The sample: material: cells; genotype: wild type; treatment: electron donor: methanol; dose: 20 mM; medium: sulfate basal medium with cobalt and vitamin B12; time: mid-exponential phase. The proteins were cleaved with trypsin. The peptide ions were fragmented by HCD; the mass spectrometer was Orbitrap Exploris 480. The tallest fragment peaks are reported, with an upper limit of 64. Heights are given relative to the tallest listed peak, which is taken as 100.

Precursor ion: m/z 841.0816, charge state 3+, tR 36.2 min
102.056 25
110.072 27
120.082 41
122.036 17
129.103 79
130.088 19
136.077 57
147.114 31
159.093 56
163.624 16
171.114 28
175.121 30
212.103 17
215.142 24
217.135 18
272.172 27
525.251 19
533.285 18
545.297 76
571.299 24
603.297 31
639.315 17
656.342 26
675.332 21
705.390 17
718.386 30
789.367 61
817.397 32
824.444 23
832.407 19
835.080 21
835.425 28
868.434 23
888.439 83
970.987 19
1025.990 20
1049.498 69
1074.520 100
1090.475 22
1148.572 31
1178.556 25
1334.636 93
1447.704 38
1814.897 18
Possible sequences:
* AVRDYLTDDVGEIWVDEPETAK: 0.99
Modifications: none
Theoretical neutral mass: 2520.2020 Da
Matched intensity: 66%
Observed mass: 2520.223 Da
Order not fixed by the main ion series: A1-V2, R3-L6, T7-D9, D16-E17, P18-A21
Peak annotations:
102.056 25 immonium E
110.072 27 unassigned
120.082 41 unassigned
122.036 17 unassigned
129.103 79 y1-H2O
130.088 19 y1-NH3
136.077 57 immonium Y
147.114 31 y1
159.093 56 immonium W
163.624 16 unassigned
171.114 28 b2
175.121 30 unassigned
212.103 17 unassigned
215.142 24 int LT
217.135 18 unassigned
272.172 27 unassigned
525.251 19 b9++
533.285 18 unassigned
545.297 76 y5
571.299 24 unassigned
603.297 31 b11++
639.315 17 unassigned
656.342 26 unassigned
675.332 21 unassigned
705.390 17 unassigned
718.386 30 b6
789.367 61 y7
817.397 32 b14++
824.444 23 unassigned
832.407 19 unassigned
835.080 21 precursor-H2O+++
835.425 28 unassigned
868.434 23 unassigned
888.439 83 y8
970.987 19 unassigned
1025.990 20 unassigned
1049.498 69 b9
1074.520 100 y9
1090.475 22 unassigned
1148.572 31 b10
1178.556 25 unassigned
1334.636 93 b12
1447.704 38 b13
1814.897 18 unassigned